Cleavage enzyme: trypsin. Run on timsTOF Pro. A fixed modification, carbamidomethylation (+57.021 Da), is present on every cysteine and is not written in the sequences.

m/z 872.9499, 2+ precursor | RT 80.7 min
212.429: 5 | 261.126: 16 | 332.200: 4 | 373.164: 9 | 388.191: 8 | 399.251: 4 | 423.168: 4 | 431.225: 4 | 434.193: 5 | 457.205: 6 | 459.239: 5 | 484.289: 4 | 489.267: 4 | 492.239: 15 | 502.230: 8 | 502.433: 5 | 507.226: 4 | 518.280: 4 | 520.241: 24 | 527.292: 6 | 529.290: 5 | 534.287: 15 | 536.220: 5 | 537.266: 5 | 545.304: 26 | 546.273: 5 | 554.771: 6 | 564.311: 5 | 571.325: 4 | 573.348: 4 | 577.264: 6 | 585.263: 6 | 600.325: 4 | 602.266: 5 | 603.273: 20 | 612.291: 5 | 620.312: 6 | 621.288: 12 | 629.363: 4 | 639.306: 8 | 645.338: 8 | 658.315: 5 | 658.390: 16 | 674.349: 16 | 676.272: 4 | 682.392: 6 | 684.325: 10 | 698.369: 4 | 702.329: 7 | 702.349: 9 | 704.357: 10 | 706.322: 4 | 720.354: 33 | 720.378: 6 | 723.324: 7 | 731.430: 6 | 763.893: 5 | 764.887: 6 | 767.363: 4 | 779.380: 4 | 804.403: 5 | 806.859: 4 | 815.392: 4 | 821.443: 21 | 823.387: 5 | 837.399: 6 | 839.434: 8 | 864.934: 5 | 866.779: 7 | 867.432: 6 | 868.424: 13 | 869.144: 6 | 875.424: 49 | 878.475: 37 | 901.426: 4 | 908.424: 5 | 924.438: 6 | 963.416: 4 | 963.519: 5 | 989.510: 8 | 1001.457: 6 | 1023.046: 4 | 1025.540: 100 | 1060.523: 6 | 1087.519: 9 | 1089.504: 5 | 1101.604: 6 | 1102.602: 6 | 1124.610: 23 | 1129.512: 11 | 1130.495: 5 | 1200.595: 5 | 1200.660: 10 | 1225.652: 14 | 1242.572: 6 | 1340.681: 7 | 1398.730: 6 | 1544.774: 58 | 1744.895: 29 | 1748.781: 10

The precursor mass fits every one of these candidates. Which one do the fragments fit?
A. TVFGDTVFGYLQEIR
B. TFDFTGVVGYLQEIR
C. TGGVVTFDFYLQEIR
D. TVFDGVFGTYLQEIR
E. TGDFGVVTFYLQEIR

Pick A, TVFGDTVFGYLQEIR.

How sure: firm
Labelled peaks: y(7)-NH3++ at 431.225, b(5)-H2O at 502.230, b(5) at 520.241, y(4)-H2O at 527.292, y(4) at 545.304, b(6)-H2O at 603.273, b(6) at 621.288, y(5) at 658.390, b(7)-H2O at 702.349, b(7) at 720.354, y(13)-H2O++ at 763.893, y(6) at 821.443, a(8) at 839.434, b(8) at 867.432, y(7) at 878.475, b(9) at 924.438, y(8) at 1025.540, b(10) at 1087.519, y(9) at 1124.610, b(11) at 1200.595, y(10) at 1225.652, y(11) at 1340.681, y(13) at 1544.774, prec at 1744.895
Likely co-fragmented peptide: M[Oxidation]LVWVILPPNFDASK [z=2] - b(2) at 261.126, b(4) at 546.273, b(5) at 645.338, y(8) at 875.424, y(11) at 1200.660